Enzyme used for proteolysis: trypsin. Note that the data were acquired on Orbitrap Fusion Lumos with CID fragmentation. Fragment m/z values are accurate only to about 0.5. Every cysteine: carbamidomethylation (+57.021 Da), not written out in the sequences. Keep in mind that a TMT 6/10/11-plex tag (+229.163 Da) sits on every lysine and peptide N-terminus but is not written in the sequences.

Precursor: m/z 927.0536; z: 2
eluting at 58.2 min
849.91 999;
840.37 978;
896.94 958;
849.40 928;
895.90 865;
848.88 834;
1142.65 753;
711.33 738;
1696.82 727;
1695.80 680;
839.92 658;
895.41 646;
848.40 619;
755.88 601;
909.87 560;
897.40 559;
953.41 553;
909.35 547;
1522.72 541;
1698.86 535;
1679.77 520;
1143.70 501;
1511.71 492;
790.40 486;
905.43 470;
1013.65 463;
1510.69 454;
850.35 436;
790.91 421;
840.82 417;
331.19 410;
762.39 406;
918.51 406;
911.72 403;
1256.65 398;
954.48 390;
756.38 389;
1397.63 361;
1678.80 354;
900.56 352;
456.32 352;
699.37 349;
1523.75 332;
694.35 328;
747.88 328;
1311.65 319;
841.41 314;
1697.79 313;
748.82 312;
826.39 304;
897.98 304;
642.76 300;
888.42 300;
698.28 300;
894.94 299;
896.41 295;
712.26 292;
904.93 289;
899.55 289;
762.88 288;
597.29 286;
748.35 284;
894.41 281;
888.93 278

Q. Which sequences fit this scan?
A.
* IISKIENHEGVR 99%

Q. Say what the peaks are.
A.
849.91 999 unassigned;
840.37 978 y7;
896.94 958 unassigned;
849.40 928 unassigned;
895.90 865 unassigned;
848.88 834 unassigned;
1142.65 753 b6;
711.33 738 y6;
1696.82 727 unassigned;
1695.80 680 unassigned;
839.92 658 unassigned;
895.41 646 unassigned;
848.40 619 unassigned;
755.88 601 y11²⁺;
909.87 560 unassigned;
897.40 559 unassigned;
953.41 553 y8;
909.35 547 unassigned;
1522.72 541 b9;
1698.86 535 unassigned;
1679.77 520 unassigned;
1143.70 501 b6 isotope;
1511.71 492 y11 isotope;
790.40 486 unassigned;
905.43 470 unassigned;
1013.65 463 b5;
1510.69 454 y11;
850.35 436 unassigned;
790.91 421 unassigned;
840.82 417 unassigned;
331.19 410 y3;
762.39 406 unassigned;
918.51 406 unassigned;
911.72 403 unassigned;
1256.65 398 b7;
954.48 390 y8 isotope;
756.38 389 unassigned;
1397.63 361 y10;
1678.80 354 b11;
900.56 352 b4;
456.32 352 b2;
699.37 349 y10²⁺;
1523.75 332 b9 isotope;
694.35 328 unassigned;
747.88 328 unassigned;
1311.65 319 unassigned;
841.41 314 unassigned;
1697.79 313 unassigned;
748.82 312 unassigned;
826.39 304 unassigned;
897.98 304 unassigned;
642.76 300 unassigned;
888.42 300 unassigned;
698.28 300 unassigned;
894.94 299 unassigned;
896.41 295 unassigned;
712.26 292 y6 isotope;
904.93 289 unassigned;
899.55 289 unassigned;
762.88 288 unassigned;
597.29 286 y5;
748.35 284 unassigned;
894.41 281 unassigned;
888.93 278 unassigned